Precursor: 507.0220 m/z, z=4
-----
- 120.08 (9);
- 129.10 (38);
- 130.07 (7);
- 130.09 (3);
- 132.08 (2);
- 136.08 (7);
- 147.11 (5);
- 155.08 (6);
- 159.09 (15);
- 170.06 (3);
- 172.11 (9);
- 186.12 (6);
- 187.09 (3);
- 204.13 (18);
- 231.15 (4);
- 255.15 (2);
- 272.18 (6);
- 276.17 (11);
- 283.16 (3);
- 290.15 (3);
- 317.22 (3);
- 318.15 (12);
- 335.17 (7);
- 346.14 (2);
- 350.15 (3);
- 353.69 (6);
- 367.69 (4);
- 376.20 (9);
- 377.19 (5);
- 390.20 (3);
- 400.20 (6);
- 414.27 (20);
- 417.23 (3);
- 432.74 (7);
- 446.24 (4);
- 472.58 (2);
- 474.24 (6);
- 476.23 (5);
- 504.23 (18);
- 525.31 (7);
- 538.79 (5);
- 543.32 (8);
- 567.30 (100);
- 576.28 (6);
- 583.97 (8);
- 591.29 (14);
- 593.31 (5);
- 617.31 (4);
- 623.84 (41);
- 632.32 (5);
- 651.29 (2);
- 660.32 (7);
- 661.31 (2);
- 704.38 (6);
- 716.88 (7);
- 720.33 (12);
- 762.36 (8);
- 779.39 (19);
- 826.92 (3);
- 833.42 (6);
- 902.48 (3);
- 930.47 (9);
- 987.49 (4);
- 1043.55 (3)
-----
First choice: FKPGYWIGVRYDEPLGK
Confidence: secure, 99%
Lower-ranked matches: none
Modified residues: none; Monoisotopic mass: 2024.0520 Da; Mass error: +3.4 ppm; Share of listed intensity explained: 70%; Bonds covered: 11 of 16; Protein match: Tubulin-folding cofactor B (TBCB, Q99426); Species: Homo sapiens; Precursor neutral mass: 2024.059 Da; Order taken from the database: F1-K2, G4-Y5, V9-D12
Fragment matches:
imm(F): 120.08
y1-18: 129.10
y1-17: 130.09
imm(Y): 136.08
y1: 147.11
int. PG: 155.08
imm(W): 159.09
y2-18: 186.12
y2: 204.13
b2: 276.17
y3: 317.22
int. PGY: 318.15
int. YW: 350.15
b6(2+): 390.20
y4: 414.27
int. KPGY: 446.24
int. PGYW: 504.23
y5-18: 525.31
y9(2+): 538.79
y5: 543.32
y10(2+): 567.30
b5-17: 576.28
y15(3+): 583.97
b5: 593.31
int. PGYWI: 617.31
y11(2+): 623.84
y12(2+): 716.88
b6-17: 762.36
b6: 779.39
y14(2+): 826.92
b15-18(2+): 902.48

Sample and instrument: The origin of the sample is Homo sapiens. The fragments were produced by HCD.